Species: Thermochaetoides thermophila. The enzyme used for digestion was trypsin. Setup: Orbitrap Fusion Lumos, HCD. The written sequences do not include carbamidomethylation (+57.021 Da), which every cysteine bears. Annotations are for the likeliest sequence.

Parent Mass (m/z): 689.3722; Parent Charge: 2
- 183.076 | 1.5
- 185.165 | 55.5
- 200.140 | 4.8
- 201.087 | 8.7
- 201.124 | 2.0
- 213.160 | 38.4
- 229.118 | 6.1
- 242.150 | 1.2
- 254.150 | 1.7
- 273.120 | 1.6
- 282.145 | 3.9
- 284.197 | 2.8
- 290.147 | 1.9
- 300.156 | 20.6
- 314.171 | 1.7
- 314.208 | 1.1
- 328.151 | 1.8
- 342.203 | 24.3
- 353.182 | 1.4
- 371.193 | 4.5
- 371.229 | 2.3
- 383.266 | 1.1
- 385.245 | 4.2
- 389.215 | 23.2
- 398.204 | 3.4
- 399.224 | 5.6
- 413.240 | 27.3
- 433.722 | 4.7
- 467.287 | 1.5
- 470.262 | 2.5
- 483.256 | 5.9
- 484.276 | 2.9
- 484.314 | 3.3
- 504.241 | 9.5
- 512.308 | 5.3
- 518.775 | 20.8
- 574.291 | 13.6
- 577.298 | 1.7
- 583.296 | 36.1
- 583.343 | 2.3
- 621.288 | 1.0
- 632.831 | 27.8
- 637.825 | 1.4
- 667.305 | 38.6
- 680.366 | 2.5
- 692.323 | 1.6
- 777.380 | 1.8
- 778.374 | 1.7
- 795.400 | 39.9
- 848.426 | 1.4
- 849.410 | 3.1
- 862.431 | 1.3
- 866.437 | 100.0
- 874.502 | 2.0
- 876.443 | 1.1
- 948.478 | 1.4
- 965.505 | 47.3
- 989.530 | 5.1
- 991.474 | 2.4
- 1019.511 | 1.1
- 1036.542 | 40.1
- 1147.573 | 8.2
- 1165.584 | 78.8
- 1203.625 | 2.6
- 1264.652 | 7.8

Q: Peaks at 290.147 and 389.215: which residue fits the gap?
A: Observed difference: 99.068. Matching residue: valine (V). Residue mass: 99.068.

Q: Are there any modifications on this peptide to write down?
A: No, there is none to report.

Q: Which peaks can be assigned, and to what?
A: 290.147 -> y2 +DR | 389.215 -> y3 +V | 504.241 -> y4 +D | 667.305 -> y5 +Y | 795.400 -> y6 +K | 398.204 -> y6^2+ | 866.437 -> y7 +A | 433.722 -> y7^2+ | 965.505 -> y8 +V | 483.256 -> y8^2+ | 1036.542 -> y9 +A | 518.775 -> y9^2+ | 1165.584 -> y10 +E | 583.296 -> y10^2+ | 1264.652 -> y11 +V | 632.831 -> y11^2+ | 213.160 -> b2 +IV | 342.203 -> b3 +E | 413.240 -> b4 +A | 512.308 -> b5 +V | 583.343 -> b6 +A | 874.502 -> b8 +KY | 989.530 -> b9 +D | 1203.625 -> b11 +VD | 273.120 -> y2-17 | 778.374 -> y6-17 | 848.426 -> y7-18 | 849.410 -> y7-17 | 948.478 -> y8-17 | 1019.511 -> y9-17 | 1147.573 -> y10-18 | 574.291 -> y10-18^2+ | 185.165 -> a2 | 314.208 -> a3 | 385.245 -> a4 | 484.314 -> a5 | 680.366 -> p-18^2+ | 183.076 -> internal EA-18 | 200.140 -> internal AK | 201.087 -> internal EA | 201.124 -> internal VE-28 | 229.118 -> internal VE | 242.150 -> internal AVA | 282.145 -> internal VEA-18 | 300.156 -> internal VEA | 371.193 -> internal EAVA | 399.224 -> internal VEAV

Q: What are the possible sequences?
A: IVEAVAKYDVDR (99%)

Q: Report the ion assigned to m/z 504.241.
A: m/z: 504.241 | Ion: y4 | Description: the last 4 residues (DVDR), charge 1+

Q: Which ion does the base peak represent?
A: That peak, m/z 866.437, is y7: the last 7 residues (AKYDVDR), charge 1+.